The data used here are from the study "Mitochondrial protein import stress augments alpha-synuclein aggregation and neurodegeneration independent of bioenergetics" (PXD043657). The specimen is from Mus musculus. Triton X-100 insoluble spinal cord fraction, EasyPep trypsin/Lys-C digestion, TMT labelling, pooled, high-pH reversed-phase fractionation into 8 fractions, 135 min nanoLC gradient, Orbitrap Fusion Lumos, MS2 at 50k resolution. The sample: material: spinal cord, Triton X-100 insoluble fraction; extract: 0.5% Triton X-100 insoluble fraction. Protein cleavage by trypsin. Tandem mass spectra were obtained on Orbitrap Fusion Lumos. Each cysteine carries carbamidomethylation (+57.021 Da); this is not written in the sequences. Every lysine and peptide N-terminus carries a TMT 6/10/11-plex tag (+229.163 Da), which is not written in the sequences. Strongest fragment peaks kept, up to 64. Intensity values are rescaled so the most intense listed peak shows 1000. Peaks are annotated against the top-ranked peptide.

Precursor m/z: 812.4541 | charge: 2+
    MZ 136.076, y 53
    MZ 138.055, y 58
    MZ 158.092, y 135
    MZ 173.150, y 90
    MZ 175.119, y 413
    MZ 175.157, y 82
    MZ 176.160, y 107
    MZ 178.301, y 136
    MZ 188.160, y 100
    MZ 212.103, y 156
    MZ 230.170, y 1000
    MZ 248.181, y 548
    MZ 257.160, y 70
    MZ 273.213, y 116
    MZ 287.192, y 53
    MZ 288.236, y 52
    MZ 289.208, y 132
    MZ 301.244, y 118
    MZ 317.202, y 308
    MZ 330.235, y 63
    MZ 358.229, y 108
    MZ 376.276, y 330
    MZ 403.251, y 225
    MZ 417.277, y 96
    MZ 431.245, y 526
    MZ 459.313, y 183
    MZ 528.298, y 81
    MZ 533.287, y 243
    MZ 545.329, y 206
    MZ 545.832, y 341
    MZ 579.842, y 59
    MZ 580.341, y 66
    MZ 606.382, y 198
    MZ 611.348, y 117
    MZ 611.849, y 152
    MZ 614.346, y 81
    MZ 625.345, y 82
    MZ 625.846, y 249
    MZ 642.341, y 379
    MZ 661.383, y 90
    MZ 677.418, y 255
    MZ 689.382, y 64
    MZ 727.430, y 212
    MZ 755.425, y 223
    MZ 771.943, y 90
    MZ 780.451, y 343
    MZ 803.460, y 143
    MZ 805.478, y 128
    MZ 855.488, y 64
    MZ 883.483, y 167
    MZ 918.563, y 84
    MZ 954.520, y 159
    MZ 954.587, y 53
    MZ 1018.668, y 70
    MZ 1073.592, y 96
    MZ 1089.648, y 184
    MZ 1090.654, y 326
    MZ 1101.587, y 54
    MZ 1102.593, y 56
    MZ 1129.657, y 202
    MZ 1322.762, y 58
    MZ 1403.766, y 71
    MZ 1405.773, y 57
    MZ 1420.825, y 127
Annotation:
376.276	y1
317.202	b1
431.245	b2
528.298	b3
642.341	b4
755.425	b5
883.483	b6
954.520	b7
1101.587	b8
459.313	y2-CH4SO
606.382	y3-CH4SO
677.418	y4-CH4SO
805.478	y5-CH4SO
918.563	y6-CH4SO
1129.657	y8-CH4SO
289.208	a1
403.251	a2
614.346	a4
727.430	a5
855.488	a6
1073.592	a8
780.451	prec-CH4SO^2
230.170	tag ion
1102.593	b8 M+1
Putative peptide: SNPNIQAFM[+15.9949]K, 0.99
Modified residues: oxidation on M9
Precursor error: +4.9 ppm
Matched intensity: 50%
Bonds covered: 9 of 9
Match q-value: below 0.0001
Source protein: Beta-hexosaminidase subunit alpha (Hexa, P29416)
Protein positions: 331-340
Order taken from the database: none